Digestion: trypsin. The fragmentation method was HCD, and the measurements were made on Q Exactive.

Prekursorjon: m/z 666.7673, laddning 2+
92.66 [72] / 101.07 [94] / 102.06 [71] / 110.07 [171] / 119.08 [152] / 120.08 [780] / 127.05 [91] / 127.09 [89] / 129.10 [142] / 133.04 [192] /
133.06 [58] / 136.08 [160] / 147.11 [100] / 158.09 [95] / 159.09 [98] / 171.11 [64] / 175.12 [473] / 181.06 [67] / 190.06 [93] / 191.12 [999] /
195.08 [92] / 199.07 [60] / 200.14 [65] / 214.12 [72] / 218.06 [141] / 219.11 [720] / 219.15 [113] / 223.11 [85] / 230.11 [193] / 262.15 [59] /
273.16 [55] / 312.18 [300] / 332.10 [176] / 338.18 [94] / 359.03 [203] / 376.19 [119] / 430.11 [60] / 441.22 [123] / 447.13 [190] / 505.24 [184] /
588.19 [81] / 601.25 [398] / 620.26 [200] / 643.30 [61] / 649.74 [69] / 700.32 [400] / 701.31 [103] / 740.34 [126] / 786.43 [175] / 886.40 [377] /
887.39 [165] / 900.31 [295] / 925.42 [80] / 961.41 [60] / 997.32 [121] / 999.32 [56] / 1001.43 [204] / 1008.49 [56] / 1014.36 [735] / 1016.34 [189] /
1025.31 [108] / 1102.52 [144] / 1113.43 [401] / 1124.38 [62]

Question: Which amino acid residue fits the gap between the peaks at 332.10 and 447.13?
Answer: It works out to 115.03, which fits aspartate (D) (residue mass 115.03).

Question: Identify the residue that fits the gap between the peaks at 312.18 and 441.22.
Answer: Gap 129.04: glutamate (E), residue mass 129.04.

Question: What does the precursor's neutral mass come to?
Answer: 1331.520 Da, calculated as (m/z − 1.00728) × 2.

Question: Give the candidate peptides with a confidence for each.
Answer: C(cam)GNDWVC(cam)EHR
ID confidence: 99%

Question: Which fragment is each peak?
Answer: 102.06 -> immonium E | 110.07 -> immonium H | 133.04 -> a1 | 158.09 -> y1-NH3 | 159.09 -> immonium W | 175.12 -> y1 | 190.06 -> a2 | 218.06 -> b2 | 312.18 -> y2 | 332.10 -> b3 | 430.11 -> b4-NH3 | 441.22 -> y3 | 447.13 -> b4 | 601.25 -> y4 | 700.32 -> y5 | 886.40 -> y6 | 1001.43 -> y7

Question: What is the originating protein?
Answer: Pancreatic alpha-amylase (AMY2A, P04746), residues 393 to 402; the same sequence is also encoded elsewhere (other genes: 2).